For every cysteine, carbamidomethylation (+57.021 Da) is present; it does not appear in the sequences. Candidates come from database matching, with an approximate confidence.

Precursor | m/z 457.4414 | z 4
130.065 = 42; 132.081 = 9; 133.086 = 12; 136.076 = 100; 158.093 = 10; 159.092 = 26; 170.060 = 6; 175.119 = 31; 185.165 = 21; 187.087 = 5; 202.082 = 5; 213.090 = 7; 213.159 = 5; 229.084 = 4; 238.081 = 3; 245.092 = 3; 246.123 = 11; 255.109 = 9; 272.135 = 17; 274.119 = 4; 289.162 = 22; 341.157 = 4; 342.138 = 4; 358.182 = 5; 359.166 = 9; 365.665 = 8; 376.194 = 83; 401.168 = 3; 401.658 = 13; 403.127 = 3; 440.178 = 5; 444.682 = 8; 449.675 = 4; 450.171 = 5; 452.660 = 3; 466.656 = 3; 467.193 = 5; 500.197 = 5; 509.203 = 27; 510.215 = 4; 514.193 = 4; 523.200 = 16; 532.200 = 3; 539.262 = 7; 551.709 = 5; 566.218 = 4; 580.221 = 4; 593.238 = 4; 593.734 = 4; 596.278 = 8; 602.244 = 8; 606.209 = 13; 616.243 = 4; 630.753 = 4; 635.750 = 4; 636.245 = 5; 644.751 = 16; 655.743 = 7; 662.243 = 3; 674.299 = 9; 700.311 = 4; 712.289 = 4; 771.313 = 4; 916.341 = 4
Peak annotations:
y1 +R 175.119
y2 +N 289.162
y3 +S 376.194
y4 +Y 539.262
y5 +G 596.278
b2 +LV 213.159
y1-NH3 158.093
y2-NH3 272.135
y3-H2O 358.182
y3-NH3 359.166
y10-H2O++ 662.243
a2 185.165
int. SN 202.082
int. SW-CO 246.123
int. SW 274.119
Imm-Y 136.076
Imm-W 159.092
Suggested sequence: LVSWYDNEWGYSNR plus a calcium ion in place of two protons (+37.947 Da), site not determined
Estimated probability: 0.90
Could also be: none
Species: Plasmodium falciparum | Measured neutral mass: 1825.736 Da

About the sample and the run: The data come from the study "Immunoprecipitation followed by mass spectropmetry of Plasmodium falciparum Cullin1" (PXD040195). Source organism: Plasmodium falciparum 3D7. Experimental condition: material: parasite lysate (asexual erythrocytic stages); genotype: GFP-expressing control; treatment: GFP-Trap immunoprecipitation; time: asynchronous culture; medium: RPMI 1640-albumax with human erythrocytes; extract: GFP-Trap eluate, in-gel tryptic digest. Enzymatic digestion was performed using trypsin. Fragmentation was carried out by HCD, with Q Exactive HF as the instrument.